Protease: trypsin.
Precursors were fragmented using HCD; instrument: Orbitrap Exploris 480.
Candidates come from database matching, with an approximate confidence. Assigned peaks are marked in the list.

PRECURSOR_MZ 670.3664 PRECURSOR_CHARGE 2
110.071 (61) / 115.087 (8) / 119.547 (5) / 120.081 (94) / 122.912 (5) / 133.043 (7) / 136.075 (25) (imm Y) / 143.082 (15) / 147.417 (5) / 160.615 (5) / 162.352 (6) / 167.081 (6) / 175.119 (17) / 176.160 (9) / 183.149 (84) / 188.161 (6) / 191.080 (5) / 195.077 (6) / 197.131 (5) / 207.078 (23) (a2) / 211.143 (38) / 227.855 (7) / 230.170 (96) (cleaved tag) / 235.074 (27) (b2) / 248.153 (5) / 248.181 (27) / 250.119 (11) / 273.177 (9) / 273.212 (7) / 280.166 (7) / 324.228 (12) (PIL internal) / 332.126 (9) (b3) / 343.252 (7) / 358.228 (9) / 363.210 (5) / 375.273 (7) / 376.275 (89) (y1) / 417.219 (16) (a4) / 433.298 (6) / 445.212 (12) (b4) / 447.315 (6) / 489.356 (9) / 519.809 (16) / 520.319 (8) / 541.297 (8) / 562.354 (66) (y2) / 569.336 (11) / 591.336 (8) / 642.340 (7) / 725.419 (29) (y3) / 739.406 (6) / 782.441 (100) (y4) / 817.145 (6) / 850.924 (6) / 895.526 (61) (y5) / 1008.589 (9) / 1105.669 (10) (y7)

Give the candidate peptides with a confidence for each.
M[+15.9949]SPILGYWK[+229.1629]
Conf.: 0.99

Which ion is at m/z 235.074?
That peak, m/z 235.074, is b2: the first 2 residues (MS), charge 1+.

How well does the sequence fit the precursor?
Theoretical m/z 670.3677; mass error -2.0 ppm.

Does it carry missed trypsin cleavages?
No missed sites.

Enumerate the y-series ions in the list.
y1, y2, y3, y4, y5 and y7.